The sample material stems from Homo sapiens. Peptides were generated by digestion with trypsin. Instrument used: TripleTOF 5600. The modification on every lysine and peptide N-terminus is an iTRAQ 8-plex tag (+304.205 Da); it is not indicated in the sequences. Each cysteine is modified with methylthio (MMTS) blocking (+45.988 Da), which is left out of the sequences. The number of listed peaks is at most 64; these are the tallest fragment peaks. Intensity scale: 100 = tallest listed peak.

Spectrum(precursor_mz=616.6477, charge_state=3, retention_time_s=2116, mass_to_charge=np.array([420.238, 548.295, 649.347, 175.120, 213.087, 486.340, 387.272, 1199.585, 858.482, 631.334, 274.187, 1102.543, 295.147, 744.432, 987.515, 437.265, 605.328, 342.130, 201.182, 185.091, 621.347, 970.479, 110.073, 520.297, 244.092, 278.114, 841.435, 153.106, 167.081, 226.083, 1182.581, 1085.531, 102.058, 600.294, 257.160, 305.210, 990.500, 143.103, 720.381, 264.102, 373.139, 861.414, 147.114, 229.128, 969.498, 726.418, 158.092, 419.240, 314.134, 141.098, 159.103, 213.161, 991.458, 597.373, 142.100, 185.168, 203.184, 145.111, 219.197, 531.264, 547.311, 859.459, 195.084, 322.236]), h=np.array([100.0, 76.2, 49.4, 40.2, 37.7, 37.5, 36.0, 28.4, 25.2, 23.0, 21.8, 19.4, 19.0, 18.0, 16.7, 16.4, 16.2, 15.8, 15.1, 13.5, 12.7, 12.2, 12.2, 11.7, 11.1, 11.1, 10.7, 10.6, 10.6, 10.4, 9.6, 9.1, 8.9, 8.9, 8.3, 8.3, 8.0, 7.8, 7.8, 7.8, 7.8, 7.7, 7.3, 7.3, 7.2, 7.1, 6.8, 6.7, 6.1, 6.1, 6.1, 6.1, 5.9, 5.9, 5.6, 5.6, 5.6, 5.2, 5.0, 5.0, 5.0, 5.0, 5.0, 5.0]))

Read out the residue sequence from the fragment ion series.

In neutral form, the 3+ precursor at m/z 616.6477 has a mass of 1846.921 Da.

For the y series, read from the C-terminus and start from water plus a proton (19.018):
y1 175.120: +156.102 = R
y2 274.187: +99.067 = V
y3 387.272: +113.085 = L/I
y4 486.340: +99.068 = V
y6 744.432: +258.092 = maybe E + E
y7 858.482: +114.050 = N
y8 987.515: +129.033 = E
y9 1102.543: +115.028 = D
y10 1199.585: +97.042 = P
MH+ exceeds the last y ion by 648.34, corresponding to an unresolved gap

Reading the b ions from the N-terminus, with a proton (1.007) as the start:
b1 420.238: +419.231 = D with the terminal +304.21
b2 548.295: +128.057 = Q
b3 649.347: +101.052 = T
b5 861.414: +212.067 = a gap that fits D + P (order open)

So far the sequence reads DQTPDEN{258.092}VLVR, with masses in place of the unread parts. L stands for leucine or isoleucine, which have the same mass.

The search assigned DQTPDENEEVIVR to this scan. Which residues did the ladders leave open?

258.092 Da is EE, whose residues add up to 258.085.
The whole peptide comes to 1846.922 Da, against 1846.921 measured.

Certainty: 0.99
Peak assignments: 158.09: y1-NH3 | 175.12: y1 | 185.09: internal-PD-CO | 213.09: internal-PD | 213.16: internal-VI | 226.08: internal-EN-H2O | 244.09: internal-EN | 257.16: y2-NH3 | 274.19: y2 | 305.21: tag ion | 314.13: internal-TPD | 342.13: internal-PDE | 373.14: internal-ENE | 387.27: y3 | 420.24: b1 | 486.34: y4 | 520.30: a2 | 531.26: b2-NH3 | 548.30: b2 | 597.37: y5-H2O | 600.29: y10++ | 621.35: a3 | 631.33: b3-H2O | 649.35: b3 | 726.42: y6-H2O | 744.43: y6 | 841.44: y7-NH3 | 858.48: y7 | 861.41: b5 | 969.50: y8-H2O | 970.48: y8-NH3 | 987.52: y8 | 1085.53: y9-NH3 | 1102.54: y9 | 1182.58: y10-NH3 | 1199.59: y10